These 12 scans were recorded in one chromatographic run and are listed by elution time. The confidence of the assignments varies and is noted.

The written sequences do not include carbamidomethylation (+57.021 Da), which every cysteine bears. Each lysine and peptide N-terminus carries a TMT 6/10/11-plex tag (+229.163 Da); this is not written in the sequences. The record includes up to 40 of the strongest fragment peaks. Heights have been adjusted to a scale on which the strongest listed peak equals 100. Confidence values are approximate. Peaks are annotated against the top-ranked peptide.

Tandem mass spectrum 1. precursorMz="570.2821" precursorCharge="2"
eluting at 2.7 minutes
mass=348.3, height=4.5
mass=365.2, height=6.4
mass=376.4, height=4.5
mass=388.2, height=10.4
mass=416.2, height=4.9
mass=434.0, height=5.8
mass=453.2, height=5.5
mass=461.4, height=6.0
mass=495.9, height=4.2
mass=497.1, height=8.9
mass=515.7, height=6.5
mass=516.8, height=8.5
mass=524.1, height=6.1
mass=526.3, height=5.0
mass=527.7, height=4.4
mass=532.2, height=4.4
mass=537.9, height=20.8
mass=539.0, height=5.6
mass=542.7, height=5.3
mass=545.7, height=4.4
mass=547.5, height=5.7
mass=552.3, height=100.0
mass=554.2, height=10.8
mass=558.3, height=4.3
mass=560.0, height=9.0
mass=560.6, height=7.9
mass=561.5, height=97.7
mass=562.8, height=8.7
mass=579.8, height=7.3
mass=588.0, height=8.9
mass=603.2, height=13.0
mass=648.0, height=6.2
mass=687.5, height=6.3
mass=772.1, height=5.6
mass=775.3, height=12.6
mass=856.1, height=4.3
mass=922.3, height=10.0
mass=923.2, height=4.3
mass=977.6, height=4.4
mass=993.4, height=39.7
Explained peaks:
y3 +M[+15.9949]AQ: 365.2
b2 +GT: 388.2
b6: 775.3
b7 +M[+15.9949]: 922.3
b8 +A: 993.4
prec-H2O++: 561.5
b7 isotope: 923.2
Putative peptide: GTTASQM[+15.9949]AQ
Probability: 98%
Chemical formula: C42[13C]4H79N12[15N]O18S; Matched intensity: 36%

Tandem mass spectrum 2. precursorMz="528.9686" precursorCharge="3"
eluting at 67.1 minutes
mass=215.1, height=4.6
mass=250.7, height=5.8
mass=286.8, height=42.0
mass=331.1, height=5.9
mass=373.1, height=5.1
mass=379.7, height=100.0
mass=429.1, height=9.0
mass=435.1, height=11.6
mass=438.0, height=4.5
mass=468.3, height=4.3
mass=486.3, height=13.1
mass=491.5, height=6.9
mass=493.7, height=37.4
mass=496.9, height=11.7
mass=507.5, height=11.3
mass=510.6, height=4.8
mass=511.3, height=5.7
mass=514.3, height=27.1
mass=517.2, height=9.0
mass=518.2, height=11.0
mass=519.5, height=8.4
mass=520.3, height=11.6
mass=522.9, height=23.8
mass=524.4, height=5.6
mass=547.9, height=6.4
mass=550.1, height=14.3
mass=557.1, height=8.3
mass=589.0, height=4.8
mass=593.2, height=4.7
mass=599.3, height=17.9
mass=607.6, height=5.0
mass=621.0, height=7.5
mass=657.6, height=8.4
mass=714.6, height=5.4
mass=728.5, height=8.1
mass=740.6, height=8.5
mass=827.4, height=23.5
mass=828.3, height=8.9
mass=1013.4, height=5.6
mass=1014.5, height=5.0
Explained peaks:
y3 +TPR: 373.1
y4 +I: 486.3
y5 +I: 599.3
y6 +E: 728.5
y7 +V: 827.4
y9 +AD: 1013.4
y9++: 507.5
b3++ +RAN[+0.9840]: 286.8
b5++ +AD: 379.7
b7++ +VE: 493.7
b8++ +I: 550.1
b10++ +IT: 657.6
y4-H2O: 468.3
b6++ or a2: 429.1
prec-H2O+++: 522.9
y7 isotope: 828.3
Putative peptide: RAN[+0.9840]ADVEIITPR
Probability: 98%
Chemical formula: C65[13C]4H118N19[15N]O22; Matched intensity: 64%

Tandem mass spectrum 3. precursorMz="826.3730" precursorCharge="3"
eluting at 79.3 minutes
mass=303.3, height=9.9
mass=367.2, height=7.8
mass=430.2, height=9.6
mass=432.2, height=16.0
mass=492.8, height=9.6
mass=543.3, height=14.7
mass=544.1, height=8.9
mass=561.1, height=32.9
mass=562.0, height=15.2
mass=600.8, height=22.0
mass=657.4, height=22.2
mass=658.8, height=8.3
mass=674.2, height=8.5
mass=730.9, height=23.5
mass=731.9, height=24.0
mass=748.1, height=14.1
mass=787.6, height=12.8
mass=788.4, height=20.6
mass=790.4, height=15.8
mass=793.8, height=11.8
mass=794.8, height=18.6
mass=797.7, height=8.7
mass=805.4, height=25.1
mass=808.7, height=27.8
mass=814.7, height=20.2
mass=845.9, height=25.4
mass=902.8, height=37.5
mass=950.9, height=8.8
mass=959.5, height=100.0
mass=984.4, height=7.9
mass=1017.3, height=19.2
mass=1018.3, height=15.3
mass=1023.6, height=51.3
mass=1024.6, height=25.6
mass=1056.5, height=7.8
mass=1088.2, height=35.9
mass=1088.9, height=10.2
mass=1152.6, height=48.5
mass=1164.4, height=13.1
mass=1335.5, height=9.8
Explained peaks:
y3 +EQR: 432.2
y4 +E: 561.1
y5 +I: 674.2
y6 +N: 788.4
y8 +NN[+0.9840]: 1017.3
y9 +M[+15.9949]: 1164.4
y12++ +CGL: 748.1
b1 +H: 367.2
b9++: 600.8
b10++ +L: 657.4
b11++ +M[+15.9949]: 730.9
b12++ +N: 787.6
b14++ +N[+0.9840]N: 902.8
b16++ +IE: 1023.6
b17++ +E: 1088.2
y11-H2O++: 658.8
y4 isotope: 562.0
y8 isotope: 1018.3
Putative peptide: HPDFADACGLM[+15.9949]NN[+0.9840]NIEEQR
Probability: 50%
Not ruled out: HPDFADACGLM[+15.9949]N[+0.9840]NNIEEQR, probability 25%; HPDFADACGLM[+15.9949]NNN[+0.9840]IEEQR, probability 20%

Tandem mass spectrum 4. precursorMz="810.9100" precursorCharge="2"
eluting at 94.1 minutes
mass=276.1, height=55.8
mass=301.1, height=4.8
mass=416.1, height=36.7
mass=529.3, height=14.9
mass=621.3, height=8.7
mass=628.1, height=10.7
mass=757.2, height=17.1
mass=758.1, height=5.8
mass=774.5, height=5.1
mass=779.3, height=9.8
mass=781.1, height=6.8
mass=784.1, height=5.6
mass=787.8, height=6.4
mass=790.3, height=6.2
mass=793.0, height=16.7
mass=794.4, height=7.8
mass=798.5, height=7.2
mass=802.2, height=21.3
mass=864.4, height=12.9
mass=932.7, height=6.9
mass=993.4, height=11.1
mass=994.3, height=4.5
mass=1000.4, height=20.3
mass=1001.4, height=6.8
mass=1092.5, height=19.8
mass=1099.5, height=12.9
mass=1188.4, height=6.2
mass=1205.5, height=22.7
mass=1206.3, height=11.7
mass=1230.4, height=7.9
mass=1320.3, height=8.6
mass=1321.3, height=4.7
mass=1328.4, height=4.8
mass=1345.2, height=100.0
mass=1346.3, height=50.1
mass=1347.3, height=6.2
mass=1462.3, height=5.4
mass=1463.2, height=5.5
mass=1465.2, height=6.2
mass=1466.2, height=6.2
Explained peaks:
y2 +TR: 276.1
y5 +VMD: 621.3
y7 +NQ[+0.9840]: 864.4
y8 +E: 993.4
y9 +V: 1092.5
y10 +I: 1205.5
y11 +D: 1320.3
b1 +A: 301.1
b2 +D: 416.1
b3 +I: 529.3
b4 +V: 628.1
b5 +E: 757.2
b7 +NQ[+0.9840]: 1000.4
b8 +V: 1099.5
b9 +M: 1230.4
b10 +D: 1345.2
y10-NH3: 1188.4
b10-NH3: 1328.4
b5 isotope: 758.1
y8 isotope: 994.3
b7 isotope: 1001.4
y10 isotope: 1206.3
y11 isotope: 1321.3
b10 isotope: 1346.3
Putative peptide: ADIVENQ[+0.9840]VMDTR
Probability: 80%
Not ruled out: ADIVEN[+0.9840]QVMDTR, probability 20%

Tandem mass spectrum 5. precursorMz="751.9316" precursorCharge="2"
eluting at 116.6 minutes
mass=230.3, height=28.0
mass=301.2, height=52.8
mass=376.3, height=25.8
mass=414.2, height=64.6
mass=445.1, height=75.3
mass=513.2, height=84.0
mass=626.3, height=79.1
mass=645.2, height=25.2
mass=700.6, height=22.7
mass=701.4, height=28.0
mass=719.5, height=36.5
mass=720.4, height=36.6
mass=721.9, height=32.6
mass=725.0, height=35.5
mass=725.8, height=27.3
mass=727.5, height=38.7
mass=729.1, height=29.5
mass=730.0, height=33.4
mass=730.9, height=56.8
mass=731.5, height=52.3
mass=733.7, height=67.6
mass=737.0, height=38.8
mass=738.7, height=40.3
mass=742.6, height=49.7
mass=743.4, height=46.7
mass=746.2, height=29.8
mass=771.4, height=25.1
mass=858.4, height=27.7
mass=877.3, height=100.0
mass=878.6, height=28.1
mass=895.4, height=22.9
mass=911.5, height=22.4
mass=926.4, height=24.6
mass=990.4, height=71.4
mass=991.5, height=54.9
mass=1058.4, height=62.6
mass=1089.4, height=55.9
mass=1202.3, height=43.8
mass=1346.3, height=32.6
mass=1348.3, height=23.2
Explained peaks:
y4: 445.1
y6 +AE: 645.2
y7 +T: 746.2
y8 +M: 877.3
y9 +L: 990.4
y10 +V: 1089.4
y11 +L: 1202.3
b2 +AL: 414.2
b3 +V: 513.2
b4 +L: 626.3
b6 +MT: 858.4
b8 +AE: 1058.4
b7-H2O: 911.5
prec-H2O++: 742.6
y9 isotope: 991.5
Putative peptide: ALVLMTAEAAQR
Probability: 99%
Chemical formula: C62[13C]4H116N17[15N]O19S; Matched intensity: 49%

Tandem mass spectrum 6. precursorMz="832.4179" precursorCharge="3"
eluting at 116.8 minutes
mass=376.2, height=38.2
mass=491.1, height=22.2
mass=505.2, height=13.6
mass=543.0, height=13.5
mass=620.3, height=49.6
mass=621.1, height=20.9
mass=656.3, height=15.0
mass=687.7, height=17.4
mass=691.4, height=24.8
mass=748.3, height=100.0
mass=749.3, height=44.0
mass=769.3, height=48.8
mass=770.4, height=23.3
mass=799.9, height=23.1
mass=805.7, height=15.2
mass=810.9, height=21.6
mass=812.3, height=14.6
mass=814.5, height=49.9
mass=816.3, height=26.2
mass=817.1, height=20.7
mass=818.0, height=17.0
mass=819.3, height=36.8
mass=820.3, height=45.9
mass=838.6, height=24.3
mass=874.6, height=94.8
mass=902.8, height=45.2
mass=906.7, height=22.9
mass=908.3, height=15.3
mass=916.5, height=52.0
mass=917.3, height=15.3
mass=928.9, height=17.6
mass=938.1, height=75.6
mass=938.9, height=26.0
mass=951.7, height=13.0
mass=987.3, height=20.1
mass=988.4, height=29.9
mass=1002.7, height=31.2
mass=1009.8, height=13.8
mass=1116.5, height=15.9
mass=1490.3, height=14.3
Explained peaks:
y1 +K: 376.2
y2 +D: 491.1
y3 +E: 620.3
y4 +A: 691.4
y5 +G: 748.3
y6 +A: 819.3
b4: 656.3
b5 +L: 769.3
b6 +F: 916.5
b8 +AE: 1116.5
b10++ +EE: 687.7
b13++ +DGE: 838.6
b15++ +AG: 902.8
b16++ +A: 938.1
b17++ +E: 1002.7
y8-NH3: 988.4
b16-H2O++: 928.9
y8-H2O or b7: 987.3
y5 isotope: 749.3
b5 isotope: 770.4
b6 isotope: 917.3
Putative peptide: QNALLFAEEEDGEAGAEDK as its M+1 isotope
Probability: 99%
Chemical formula: C101[13C]8H170N24[15N]2O40; Matched intensity: 61%

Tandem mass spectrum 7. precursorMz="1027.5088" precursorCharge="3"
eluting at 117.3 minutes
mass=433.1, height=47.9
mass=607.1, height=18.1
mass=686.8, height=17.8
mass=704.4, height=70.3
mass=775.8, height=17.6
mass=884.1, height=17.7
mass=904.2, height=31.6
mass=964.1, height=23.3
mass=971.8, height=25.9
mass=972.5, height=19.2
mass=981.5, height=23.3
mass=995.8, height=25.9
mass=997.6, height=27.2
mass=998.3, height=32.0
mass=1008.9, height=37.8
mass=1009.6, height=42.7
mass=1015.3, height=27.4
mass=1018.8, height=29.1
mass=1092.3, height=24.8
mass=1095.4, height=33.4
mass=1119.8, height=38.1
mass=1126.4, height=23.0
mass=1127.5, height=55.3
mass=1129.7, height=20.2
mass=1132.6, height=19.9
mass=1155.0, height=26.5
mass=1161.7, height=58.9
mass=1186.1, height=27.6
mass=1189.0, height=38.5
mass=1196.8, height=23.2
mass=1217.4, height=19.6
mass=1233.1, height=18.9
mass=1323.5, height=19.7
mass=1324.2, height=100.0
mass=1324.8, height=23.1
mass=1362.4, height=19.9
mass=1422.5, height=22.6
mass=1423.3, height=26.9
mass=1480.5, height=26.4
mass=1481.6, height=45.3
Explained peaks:
y2 +GK: 433.1
y5 +GDV: 704.4
y7 +EA: 904.2
y20++: 1155.0
b7: 997.6
b8 +E: 1126.4
b20++: 1189.0
b21++ +G: 1217.4
b23++ +DV: 1324.2
Putative peptide: QPANMILETGQESETTSEEAGDVGK as its M+1 isotope
Probability: 75%
Not ruled out: none of these, probability 25%

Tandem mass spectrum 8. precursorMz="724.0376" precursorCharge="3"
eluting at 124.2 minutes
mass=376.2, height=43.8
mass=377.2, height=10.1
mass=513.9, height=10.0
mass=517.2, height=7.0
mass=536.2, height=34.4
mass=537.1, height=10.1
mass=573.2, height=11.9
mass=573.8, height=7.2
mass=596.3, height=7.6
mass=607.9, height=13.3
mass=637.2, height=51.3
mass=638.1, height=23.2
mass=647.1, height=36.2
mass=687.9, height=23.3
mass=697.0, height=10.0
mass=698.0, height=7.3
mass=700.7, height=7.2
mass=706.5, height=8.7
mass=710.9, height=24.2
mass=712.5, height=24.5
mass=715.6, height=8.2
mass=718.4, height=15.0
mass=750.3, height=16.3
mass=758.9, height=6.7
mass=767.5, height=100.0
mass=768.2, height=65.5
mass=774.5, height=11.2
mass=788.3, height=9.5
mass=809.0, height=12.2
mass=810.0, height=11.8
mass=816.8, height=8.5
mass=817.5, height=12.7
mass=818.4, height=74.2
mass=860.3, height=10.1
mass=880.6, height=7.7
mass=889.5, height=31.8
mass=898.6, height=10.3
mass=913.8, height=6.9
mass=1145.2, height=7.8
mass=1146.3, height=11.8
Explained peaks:
y1 +K: 376.2
y2 +C: 536.2
y3 +T: 637.2
y4 +L: 750.3
b6: 860.3
b8++ +GD: 517.2
b9++ +L: 573.2
b10++ +M[+15.9949]: 647.1
b11++ +Q: 710.9
b12++ +L: 767.5
b13++ +T: 818.4
b13-H2O++: 809.0
y1 isotope: 377.2
y2 isotope: 537.1
y3 isotope: 638.1
Putative peptide: SSPVMEGDLM[+15.9949]QLTCK
Probability: 85%
Not ruled out: SSPVM[+15.9949]EGDLMQLTCK, probability 5%
Chemical formula: C85[13C]8H158N20[15N]2O30S3; Matched intensity: 57%

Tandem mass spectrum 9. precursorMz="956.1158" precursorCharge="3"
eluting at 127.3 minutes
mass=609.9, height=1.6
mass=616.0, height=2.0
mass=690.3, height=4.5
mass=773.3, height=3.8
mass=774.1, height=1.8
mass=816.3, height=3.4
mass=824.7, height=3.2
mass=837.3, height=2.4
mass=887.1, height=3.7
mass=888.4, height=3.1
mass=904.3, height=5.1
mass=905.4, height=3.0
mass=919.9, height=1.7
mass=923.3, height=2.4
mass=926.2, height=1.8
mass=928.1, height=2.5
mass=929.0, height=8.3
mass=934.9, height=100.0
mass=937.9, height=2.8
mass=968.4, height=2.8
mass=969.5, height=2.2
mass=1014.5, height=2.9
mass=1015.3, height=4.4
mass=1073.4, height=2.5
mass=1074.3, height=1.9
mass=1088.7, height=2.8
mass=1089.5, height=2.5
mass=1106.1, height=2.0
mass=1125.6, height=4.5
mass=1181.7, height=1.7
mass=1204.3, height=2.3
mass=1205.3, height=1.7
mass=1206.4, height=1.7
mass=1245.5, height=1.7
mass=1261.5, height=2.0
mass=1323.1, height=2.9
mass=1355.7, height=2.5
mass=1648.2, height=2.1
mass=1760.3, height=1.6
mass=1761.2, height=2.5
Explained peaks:
y4: 690.3
y5 +M[+15.9949]: 837.3
y6 +M: 968.4
y17++: 1125.6
b6: 816.3
b8 +AW: 1073.4
b10 +MG: 1261.5
b17++: 1088.7
b8 isotope: 1074.3
Putative peptide: DAAEAEAWMGEQELHMM[+15.9949]GQEK as its M+1 isotope
Probability: 90%
Not ruled out: DAAEAEAWMGEQELHM[+15.9949]MGQEK as its M+1 isotope, probability 5%
Chemical formula: C115[13C]8H191N29[15N]2O41S3; Matched intensity: 13%

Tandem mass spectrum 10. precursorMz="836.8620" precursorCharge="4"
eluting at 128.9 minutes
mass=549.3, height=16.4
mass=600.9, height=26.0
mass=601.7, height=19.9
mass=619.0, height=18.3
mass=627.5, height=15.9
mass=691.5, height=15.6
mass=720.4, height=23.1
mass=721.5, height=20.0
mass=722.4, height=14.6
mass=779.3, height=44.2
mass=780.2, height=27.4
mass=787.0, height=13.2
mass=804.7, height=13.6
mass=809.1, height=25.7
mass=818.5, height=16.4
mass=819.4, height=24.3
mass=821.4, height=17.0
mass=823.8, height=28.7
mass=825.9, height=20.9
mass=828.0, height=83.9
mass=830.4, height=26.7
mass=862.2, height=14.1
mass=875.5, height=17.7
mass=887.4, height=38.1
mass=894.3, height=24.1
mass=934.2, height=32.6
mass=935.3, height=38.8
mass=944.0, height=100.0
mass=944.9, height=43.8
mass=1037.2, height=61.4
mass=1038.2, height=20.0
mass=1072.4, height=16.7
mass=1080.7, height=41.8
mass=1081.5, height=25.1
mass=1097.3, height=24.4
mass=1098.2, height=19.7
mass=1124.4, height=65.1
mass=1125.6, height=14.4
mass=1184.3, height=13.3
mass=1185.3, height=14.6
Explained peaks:
y5: 619.0
y13++: 779.3
y16++ +DLT: 944.0
y17++ +W: 1037.2
y18++ +S: 1080.7
y19++ +S: 1124.4
b5: 819.4
b6 +D: 934.2
b7 +Y: 1097.3
b8 +S: 1184.3
b13++: 894.3
b7 isotope: 1098.2
Putative peptide: QCGEDDYSSWDLTDLQGDHCIMGQQR as its M+1 isotope
Probability: 75%
Not ruled out: none of these, probability 25%

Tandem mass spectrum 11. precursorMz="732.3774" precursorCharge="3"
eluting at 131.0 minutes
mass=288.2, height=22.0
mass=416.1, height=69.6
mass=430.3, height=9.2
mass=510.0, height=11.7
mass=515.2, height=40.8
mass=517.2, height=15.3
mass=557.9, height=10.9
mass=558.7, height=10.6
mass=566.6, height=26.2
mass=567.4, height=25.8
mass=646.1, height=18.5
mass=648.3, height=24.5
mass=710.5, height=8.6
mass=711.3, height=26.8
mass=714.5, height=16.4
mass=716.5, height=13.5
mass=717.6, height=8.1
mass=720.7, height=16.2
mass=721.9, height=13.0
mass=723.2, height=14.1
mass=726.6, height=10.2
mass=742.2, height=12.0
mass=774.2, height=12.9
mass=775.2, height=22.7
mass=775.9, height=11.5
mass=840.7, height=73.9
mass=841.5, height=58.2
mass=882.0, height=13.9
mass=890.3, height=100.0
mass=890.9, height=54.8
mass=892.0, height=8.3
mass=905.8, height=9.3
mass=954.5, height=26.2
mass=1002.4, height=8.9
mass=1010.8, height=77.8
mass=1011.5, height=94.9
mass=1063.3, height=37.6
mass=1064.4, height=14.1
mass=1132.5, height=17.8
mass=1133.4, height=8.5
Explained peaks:
y2 +IR: 288.2
y3 +Q: 416.1
y4 +V: 515.2
y6 +QM: 774.2
y8 +CE: 1063.3
b2 +SI: 430.3
b3 +S: 517.2
b5 +PQ: 742.2
b8 +YNI: 1132.5
b8++: 566.6
b10++ +CE: 711.3
b11++ +Q: 775.2
b12++ +M: 840.7
b13++ +V: 890.3
b14++ +Q: 954.5
b15++ +I: 1011.5
b8-H2O++: 557.9
y5 or y10++: 646.1
prec-H2O+++: 726.6
y8 isotope: 1064.4
b8 isotope: 1133.4
Putative peptide: SISPQYNICEQMVQIR
Probability: 99%
Chemical formula: C91[13C]4H156N25[15N]O29S2; Matched intensity: 62%

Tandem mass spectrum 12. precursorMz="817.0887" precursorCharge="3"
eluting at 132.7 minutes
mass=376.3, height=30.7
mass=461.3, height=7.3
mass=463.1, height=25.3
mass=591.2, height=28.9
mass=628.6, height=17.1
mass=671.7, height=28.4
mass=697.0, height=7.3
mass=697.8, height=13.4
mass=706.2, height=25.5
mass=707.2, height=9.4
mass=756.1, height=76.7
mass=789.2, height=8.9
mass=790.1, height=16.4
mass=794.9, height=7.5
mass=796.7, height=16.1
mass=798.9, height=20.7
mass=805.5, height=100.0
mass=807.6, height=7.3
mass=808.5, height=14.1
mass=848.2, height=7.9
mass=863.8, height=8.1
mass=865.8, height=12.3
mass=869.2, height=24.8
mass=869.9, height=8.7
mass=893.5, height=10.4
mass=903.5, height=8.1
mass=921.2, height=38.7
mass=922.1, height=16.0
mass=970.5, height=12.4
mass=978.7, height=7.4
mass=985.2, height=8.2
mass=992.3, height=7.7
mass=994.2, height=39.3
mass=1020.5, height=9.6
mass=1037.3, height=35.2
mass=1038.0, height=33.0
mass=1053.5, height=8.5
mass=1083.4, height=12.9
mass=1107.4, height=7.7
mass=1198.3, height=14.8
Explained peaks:
y1 +K: 376.3
y2 +S: 463.1
y3 +Q: 591.2
y6 +DSQ: 921.2
y6++: 461.3
y7 +V: 1020.5
y8 +S: 1107.4
b4: 706.2
b5 +Y: 869.2
b6 +T: 970.5
b7 +L: 1083.4
b8 +N[+0.9840]: 1198.3
b9++ +G: 628.6
b10++ +S: 671.7
b14++: 865.8
b16++ +QQ: 994.2
b17++ +S: 1037.3
y5-NH3: 789.2
b4 isotope: 707.2
y6 isotope: 922.1
Putative peptide: SELFYTLN[+0.9840]GSSVDSQQSK
Probability: 95%
Chemical formula: C101[13C]8H171N23[15N]2O38; Matched intensity: 51%

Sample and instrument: Organisms in this study: Homo sapiens and Mus musculus. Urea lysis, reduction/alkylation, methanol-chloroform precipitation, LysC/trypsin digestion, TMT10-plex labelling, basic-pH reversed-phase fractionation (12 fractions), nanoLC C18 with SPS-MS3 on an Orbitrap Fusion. Recorded for this sample: material: hippocampus; tmt channels: Ubqln2 knockout and wild type littermates mixed; method: TMT10-plex SPS-MS3, Orbitrap Fusion; fraction: 8. Peptides were produced with trypsin as the protease. The data were collected using CID fragmentation. The fragment scans are low resolution (about ±0.5 m/z).